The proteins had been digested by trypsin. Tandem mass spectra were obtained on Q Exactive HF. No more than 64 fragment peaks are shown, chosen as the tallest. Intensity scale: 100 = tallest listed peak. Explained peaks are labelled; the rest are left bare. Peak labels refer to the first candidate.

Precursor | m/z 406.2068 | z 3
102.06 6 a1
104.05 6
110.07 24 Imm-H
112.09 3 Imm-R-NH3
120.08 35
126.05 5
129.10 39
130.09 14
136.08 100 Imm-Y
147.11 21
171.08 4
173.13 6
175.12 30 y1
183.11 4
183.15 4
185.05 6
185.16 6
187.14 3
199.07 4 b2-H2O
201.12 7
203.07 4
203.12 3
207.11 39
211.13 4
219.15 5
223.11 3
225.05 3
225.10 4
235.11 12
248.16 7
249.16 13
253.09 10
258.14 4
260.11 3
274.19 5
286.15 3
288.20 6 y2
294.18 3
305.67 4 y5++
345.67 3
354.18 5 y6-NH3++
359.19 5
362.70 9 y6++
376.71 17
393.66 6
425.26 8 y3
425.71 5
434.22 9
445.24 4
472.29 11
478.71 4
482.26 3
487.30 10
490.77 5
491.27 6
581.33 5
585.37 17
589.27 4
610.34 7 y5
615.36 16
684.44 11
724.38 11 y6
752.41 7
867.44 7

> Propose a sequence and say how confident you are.
ESYINGQHLR
Probability correct: 99%